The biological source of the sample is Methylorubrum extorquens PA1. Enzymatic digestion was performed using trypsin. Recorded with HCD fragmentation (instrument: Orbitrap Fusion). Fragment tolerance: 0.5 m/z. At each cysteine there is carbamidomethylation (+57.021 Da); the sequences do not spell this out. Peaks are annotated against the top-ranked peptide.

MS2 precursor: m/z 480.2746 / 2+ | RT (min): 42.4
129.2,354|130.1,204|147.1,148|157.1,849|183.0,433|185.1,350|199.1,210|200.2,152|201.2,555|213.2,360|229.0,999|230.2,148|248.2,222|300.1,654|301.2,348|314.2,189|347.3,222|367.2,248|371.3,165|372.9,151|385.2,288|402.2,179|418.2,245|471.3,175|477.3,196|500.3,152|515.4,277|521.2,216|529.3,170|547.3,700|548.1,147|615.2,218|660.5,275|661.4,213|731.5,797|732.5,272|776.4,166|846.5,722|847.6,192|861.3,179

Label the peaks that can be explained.
147.1 y_1, 248.2 y_2, 347.3 y_3, 418.2 y_4, 547.3 y_5, 660.5 y_6, 731.5 y_7, 846.5 y_8, 229.0 b_2, 300.1 b_3, 129.2 y_1-H2O, 529.3 y_5-H2O, 201.2 a_2, 471.3 parent-H2O++, 732.5 y_7 M+1, 847.6 y_8 M+1

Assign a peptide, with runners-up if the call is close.
IDAIEAVTK, probability 99%

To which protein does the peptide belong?
Adenylosuccinate lyase (KEC54_04990, A0AAX3WLQ6), residues 62 to 70 (shared; other genes: 2).